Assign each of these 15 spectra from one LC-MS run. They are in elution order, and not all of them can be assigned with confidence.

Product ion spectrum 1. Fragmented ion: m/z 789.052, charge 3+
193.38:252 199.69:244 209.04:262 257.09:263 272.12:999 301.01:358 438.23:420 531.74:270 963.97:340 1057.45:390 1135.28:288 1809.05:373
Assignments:
  438.23 y3
  272.12 b3
  963.97 b17^2
First choice: GDVIQEVNREPVKTMDDYQK via the M+1 peak
Confidence: weak
Competing matches: none

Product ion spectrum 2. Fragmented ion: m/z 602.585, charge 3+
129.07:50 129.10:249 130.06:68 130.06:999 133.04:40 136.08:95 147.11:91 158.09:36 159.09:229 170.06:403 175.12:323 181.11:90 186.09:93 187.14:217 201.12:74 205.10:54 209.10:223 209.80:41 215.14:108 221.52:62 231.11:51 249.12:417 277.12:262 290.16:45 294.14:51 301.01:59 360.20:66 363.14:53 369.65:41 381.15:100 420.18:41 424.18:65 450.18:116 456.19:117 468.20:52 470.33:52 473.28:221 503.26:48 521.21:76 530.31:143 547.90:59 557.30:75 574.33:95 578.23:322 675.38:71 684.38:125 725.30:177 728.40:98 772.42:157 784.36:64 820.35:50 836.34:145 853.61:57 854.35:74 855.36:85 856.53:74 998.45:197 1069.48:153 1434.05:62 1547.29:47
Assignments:
  175.12 y1
  450.18 y3
  521.21 y4
  578.23 y5
  725.30 y6
  854.35 y7
  381.15 b3
  836.34 b7
  158.09 y1-17
  363.14 b3-18
  456.19 internal PGWD
  133.04 immonium C(cam)
  159.09 immonium W
  855.36 y7 M+1
First choice: ENHPGWDIEFGAC[Carbamidomethyl]DR via the M+3 peak
Confidence: strong
Competing matches: EN[Deamidated]HPGWDIEFGAC[Carbamidomethyl]DR via the M+2 peak, very weak
Modified residues: carbamidomethylation on C13

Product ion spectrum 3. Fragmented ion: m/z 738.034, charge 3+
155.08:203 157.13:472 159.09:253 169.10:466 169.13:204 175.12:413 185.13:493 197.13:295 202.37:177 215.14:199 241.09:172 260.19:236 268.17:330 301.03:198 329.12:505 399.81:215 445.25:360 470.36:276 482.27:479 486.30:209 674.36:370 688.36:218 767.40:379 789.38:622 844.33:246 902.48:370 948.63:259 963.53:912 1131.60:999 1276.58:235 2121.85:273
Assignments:
  175.12 y1
  445.25 y4
  674.36 y6
  789.38 y7
  902.48 y8
  844.33 b9
  268.17 internal GPL
First choice: AGDPTDDATVVGPLIDQTAAQR via the M+1 peak
Confidence: strong
Competing matches: none
Modified residues: none

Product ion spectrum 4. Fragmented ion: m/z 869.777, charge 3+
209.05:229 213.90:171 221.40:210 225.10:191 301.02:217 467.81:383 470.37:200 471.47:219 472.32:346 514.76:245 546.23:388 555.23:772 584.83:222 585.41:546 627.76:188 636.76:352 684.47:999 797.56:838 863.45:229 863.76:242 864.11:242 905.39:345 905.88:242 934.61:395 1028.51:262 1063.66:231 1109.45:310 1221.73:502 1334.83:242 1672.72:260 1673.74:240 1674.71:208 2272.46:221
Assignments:
  472.32 y4
  585.41 y5
  684.47 y6
  797.56 y7
  934.61 y8
  467.81 y8^2
  1063.66 y9
  1221.73 y11
  1334.83 y12
  1109.45 b9
  555.23 b9^2
  636.76 b10^2
  1672.72 b14
  905.39 b15^2
  546.23 b9-18^2
  627.76 b10-18^2
  863.45 precursor-18^3
  863.76 precursor-17^3
First choice: EEAERHQNDYLGTEHLVLAILR via the M+1 peak
Confidence: strong
Competing matches: none
Modified residues: none

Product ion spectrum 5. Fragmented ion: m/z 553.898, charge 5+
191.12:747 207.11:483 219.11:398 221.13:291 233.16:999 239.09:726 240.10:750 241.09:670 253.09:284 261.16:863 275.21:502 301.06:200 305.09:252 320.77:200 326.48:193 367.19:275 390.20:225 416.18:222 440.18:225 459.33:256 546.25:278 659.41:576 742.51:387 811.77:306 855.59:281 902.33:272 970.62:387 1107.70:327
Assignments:
  275.21 y2
  459.33 y4
  742.51 y7
  855.59 y8
  970.62 y9
  1107.70 y10
  659.41 y12^2
  305.09 internal SGC[Carbamidomethyl]
First choice: IAFSGC[Carbamidomethyl]LHDC[Carbamidomethyl]ALTPIHDIGLLALKK via the M+2 peak
Confidence: strong
Competing matches: none
Modified residues: carbamidomethylation on C6 and carbamidomethylation on C10

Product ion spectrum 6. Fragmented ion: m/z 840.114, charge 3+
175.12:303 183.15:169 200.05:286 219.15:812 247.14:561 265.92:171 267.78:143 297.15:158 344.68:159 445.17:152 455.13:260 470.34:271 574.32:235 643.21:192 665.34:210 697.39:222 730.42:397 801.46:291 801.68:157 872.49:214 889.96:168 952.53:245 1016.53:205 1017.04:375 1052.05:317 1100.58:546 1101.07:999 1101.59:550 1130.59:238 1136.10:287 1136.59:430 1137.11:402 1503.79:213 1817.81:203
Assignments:
  175.12 y1
  574.32 y5
  730.42 y7
  801.46 y8
  872.49 y9
  1503.79 y15
  1016.53 y20^2
  1052.05 y21^2
  1100.58 y22^2
  1136.10 y23^2
  247.14 b2
  219.15 a2
  297.15 internal APAG
  1101.07 y22^2 M+1
First choice: FVAPAGAMLRPNVSAYAAGVLASQR via the M+1 peak
Confidence: strong
Competing matches: none
Modified residues: none

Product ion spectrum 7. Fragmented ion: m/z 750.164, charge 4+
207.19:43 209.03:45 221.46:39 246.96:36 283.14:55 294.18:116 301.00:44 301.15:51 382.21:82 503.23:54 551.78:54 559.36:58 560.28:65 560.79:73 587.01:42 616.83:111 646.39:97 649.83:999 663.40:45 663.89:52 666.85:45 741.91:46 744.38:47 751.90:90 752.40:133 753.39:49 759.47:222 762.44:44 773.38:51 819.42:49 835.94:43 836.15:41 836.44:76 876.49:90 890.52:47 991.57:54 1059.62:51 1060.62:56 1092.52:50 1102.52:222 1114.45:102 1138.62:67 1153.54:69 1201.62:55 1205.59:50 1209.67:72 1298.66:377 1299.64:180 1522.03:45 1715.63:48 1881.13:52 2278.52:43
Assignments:
  559.36 y5
  646.39 y6
  759.47 y7
  1059.62 y10
  663.89 y13^2
  560.28 b10^2
  616.83 b11^2
  751.90 b15^2
  835.94 b17^2
  551.78 b10-17^2
  560.79 b10^2 M+1
  752.40 b15^2 M+1
  836.44 b17^2 M+1
  1060.62 y10 M+1
First choice: M[Oxidation]NHPRPTVGILVGGGPAPGINSVISAVTIR via the M+1 peak
Confidence: strong
Competing matches: none
Modified residues: oxidation on M1

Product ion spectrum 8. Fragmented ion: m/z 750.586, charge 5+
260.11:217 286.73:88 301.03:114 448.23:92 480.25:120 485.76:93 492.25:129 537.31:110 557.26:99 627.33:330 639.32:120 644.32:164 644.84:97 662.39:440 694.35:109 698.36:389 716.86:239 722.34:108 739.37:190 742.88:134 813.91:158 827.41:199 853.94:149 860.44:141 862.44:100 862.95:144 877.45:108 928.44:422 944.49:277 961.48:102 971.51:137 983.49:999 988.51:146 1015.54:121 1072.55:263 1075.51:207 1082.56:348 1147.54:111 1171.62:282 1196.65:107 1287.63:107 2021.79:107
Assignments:
  739.37 y6
  983.49 y8
  492.25 y8^2
  1082.56 y9
  813.91 y15^2
  698.36 y35^5
  260.11 b3
  862.44 b19^2
  722.34 y6-17
First choice: MAGVGGQGVVTGSHILSTAVINAGGESTIVPFYGSEKR via the M+2 peak
Confidence: weak
Competing matches: none

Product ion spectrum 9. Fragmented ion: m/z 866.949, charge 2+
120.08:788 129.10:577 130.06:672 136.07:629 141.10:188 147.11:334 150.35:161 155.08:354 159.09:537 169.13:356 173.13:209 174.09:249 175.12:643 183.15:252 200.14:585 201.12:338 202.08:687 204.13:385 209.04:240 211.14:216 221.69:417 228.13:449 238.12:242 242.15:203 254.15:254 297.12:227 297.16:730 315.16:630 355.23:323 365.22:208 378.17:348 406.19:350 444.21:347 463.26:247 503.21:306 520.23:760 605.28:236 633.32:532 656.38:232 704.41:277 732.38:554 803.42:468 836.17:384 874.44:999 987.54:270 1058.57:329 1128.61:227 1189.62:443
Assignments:
  147.11 y1
  204.13 y2
  406.19 y4
  520.23 y5
  633.32 y6
  732.38 y7
  803.42 y8
  987.54 y10
  1189.62 y12
  202.08 b2
  315.16 b3
  444.21 b4
  129.10 y1-18
  503.21 y5-17
  297.16 b3-18
  174.09 a2
  355.23 internal LAAV
First choice: NSIEVMALAAVINSDGK via the M+1 peak
Confidence: very strong
Competing matches: none
Modified residues: none

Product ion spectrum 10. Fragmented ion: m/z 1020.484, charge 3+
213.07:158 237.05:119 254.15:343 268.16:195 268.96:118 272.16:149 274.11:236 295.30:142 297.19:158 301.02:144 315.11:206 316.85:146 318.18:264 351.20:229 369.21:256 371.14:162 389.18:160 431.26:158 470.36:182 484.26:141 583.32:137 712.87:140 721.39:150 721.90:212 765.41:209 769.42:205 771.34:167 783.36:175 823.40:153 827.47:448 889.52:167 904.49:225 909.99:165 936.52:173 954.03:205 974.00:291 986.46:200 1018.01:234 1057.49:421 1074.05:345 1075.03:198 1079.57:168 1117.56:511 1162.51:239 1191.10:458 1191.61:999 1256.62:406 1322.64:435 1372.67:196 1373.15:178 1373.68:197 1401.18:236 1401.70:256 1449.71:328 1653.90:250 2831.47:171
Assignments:
  1449.71 y13
  974.00 y18^2
  1074.05 y20^2
  1117.56 y21^2
  1191.10 y22^2
  1256.62 y23^2
  1372.67 y25^2
  1401.18 y26^2
  315.11 b3
  254.15 internal PGV
  389.18 internal MGVT
  1191.61 y22^2 M+1
First choice: C[Carbamidomethyl]PGTMMFSLSGAVNRPGVYEMPMGVTIR via the M+1 peak
Confidence: strong
Competing matches: none
Modified residues: carbamidomethylation on C1

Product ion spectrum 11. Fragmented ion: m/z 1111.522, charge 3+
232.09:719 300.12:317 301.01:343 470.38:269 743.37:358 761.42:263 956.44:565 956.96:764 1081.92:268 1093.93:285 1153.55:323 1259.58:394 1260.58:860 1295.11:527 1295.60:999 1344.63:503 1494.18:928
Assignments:
  956.44 y17^2
  1259.58 y23^2
  1295.11 y24^2
  1344.63 y25^2
  1494.18 y28^2
  232.09 b3
  743.37 b8
  300.12 internal PSD
  1295.60 y24^2 M+1
First choice: SGSLPSDVAGGTYLDGDRVMTTVTGTVMEVC[Carbamidomethyl]R via the M+1 peak
Confidence: weak
Competing matches: none

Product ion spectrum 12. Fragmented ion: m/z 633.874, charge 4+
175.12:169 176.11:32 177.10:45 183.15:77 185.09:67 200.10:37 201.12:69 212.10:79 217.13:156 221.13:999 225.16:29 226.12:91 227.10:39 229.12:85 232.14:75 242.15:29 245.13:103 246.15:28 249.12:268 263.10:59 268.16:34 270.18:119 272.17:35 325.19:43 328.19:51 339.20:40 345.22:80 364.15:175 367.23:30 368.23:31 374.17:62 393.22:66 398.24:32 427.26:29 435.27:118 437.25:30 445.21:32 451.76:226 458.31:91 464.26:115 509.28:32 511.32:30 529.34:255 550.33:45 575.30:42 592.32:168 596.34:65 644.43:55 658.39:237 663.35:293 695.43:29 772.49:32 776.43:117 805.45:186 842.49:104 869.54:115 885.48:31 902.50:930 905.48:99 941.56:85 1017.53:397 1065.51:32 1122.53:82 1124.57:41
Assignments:
  644.43 y6
  772.49 y7
  869.54 y8
  435.27 y8^2
  596.34 b11^2
First choice: TPEANIIKLPNISASIPQLVATIK via the M+1 peak
Confidence: weak
Competing matches: none

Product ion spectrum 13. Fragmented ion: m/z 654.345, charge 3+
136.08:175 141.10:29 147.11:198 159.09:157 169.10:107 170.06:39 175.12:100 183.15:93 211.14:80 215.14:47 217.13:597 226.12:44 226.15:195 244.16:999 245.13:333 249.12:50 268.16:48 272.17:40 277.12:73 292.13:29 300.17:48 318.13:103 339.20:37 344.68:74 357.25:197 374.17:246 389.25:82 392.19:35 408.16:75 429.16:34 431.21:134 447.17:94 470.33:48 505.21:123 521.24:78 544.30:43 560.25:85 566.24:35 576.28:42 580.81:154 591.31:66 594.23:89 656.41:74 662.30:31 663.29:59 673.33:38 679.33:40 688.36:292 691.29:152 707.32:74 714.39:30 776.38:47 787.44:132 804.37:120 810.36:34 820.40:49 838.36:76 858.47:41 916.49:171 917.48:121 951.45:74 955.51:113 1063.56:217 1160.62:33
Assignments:
  175.12 y1
  389.25 y3
  591.31 y5
  688.36 y6
  344.68 y6^2
  858.47 y8
  955.51 y9
  916.49 y16^2
  226.12 b3
  339.20 b4
  268.16 internal PAV
  714.39 internal PLLGFW
  136.08 immonium Y
  159.09 immonium W
First choice: GAPLLGFWYPAVPSDTLR via the M+1 peak
Confidence: very strong
Competing matches: none
Modified residues: none

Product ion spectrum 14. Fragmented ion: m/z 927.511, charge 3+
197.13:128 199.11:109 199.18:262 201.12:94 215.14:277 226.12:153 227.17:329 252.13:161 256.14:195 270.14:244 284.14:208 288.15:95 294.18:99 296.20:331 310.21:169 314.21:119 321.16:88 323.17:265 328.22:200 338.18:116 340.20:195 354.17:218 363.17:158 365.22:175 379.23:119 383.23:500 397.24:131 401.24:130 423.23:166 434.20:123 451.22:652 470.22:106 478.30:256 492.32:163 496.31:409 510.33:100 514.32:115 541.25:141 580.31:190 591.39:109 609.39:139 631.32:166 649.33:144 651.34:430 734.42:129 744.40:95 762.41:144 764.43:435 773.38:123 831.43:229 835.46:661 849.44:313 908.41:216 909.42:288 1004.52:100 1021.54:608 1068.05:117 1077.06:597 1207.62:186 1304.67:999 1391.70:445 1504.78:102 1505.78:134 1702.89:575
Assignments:
  338.18 y2
  580.31 y4
  651.34 y5
  764.43 y6
  835.46 y7
  1021.54 y8
  1207.62 y9
  1304.67 y10
  1391.70 y11
  1504.78 y12
  1702.89 y14
  1077.06 y19^2
  227.17 b2
  314.21 b3
  514.32 b5
  321.16 y2-17
  1004.52 y8-17
  1068.05 y19-18^2
  296.20 b3-18
  496.31 b5-18
  609.39 b6-18
  199.18 a2
  197.13 internal TL-18
  199.11 internal PT
  201.12 internal LS
  215.14 internal TL
  226.12 internal QP
  252.13 internal PPG
  256.14 internal PW-28
  270.14 internal SVT-18
  284.14 internal PW
  288.15 internal SVT
  323.17 internal PPGA
  354.17 internal PGAQ
  365.22 internal LPPG
  401.24 internal LSVT
  470.22 internal PWW
  541.25 internal PWWA
  1505.78 y12 M+1
First choice: LLSVTLPPGAQPTLSPWWAIAEIYR via the M+1 peak
Confidence: very strong
Competing matches: none
Modified residues: none

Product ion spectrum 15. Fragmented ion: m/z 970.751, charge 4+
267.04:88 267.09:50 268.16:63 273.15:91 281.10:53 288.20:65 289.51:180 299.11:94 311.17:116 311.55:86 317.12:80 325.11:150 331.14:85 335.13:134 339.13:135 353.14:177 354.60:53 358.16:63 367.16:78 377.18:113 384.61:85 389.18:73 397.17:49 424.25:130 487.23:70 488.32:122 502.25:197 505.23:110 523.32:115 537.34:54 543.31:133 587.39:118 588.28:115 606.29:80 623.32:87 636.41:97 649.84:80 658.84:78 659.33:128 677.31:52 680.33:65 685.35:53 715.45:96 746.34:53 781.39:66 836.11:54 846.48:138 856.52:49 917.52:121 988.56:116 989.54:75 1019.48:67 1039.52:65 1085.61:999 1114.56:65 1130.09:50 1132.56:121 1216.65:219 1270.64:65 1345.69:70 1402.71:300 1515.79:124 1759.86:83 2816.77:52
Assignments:
  288.20 y2
  488.32 y4
  587.39 y5
  715.45 y6
  846.48 y7
  917.52 y8
  988.56 y9
  1085.61 y10
  543.31 y10^2
  1216.65 y11
  1345.69 y12
  1402.71 y13
  1515.79 y14
  1759.86 y16
  377.18 b4
  505.23 b6
  606.29 b7
  677.31 b8
  1019.48 b12
  1132.56 b13
  487.23 b6-18
  588.28 b7-18
  659.33 b8-18
  746.34 b9-18
  1114.56 b13-18
  268.16 internal PGL
  523.32 internal PGLIAA
First choice: GAFTGATASTPGLIAAAAGGTLFLDELGEMPAAMQVSLLR via the M+3 peak
Confidence: strong
Competing matches: none
Modified residues: none

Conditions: The sample derives from Nitrospira moscoviensis. Sample conditions: run type: fraction series; strain: M-1; genome: NZ_CP011801.1; material: cells; medium: NOB mineral salts medium with nitrite; setting: membrane bioreactor, steady state; extract: soluble protein fraction, high pH reversed-phase fractionated; fraction: high pH fraction 8. Protein digestion was performed with trypsin. Instrument used: Q Exactive.